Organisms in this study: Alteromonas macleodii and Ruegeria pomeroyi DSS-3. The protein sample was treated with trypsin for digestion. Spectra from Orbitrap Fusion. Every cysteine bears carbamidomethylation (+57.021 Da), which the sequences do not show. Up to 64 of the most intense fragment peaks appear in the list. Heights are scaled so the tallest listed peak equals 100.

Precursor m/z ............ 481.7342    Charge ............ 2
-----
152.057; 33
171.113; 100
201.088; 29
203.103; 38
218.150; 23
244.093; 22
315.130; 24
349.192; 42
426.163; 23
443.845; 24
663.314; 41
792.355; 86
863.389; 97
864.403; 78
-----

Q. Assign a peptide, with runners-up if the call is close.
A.
#1 VAENEAMAK, probability 99%

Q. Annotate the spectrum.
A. 171.113 = b2+ | 201.088 = int AE | 218.150 = y2+ | 244.093 = int EN | 315.130 = int AEN | 349.192 = y3+ | 663.314 = y6+ | 792.355 = y7+ | 863.389 = y8+

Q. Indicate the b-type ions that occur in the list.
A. b2.

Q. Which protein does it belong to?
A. Large ribosomal subunit protein uL22 (rplV, Q5LW57, Ruegeria pomeroyi), residues 10 to 18.

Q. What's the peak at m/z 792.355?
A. The identity of the m/z 792.355 peak is y7+: the last 7 residues (ENEAMAK), charge 1+.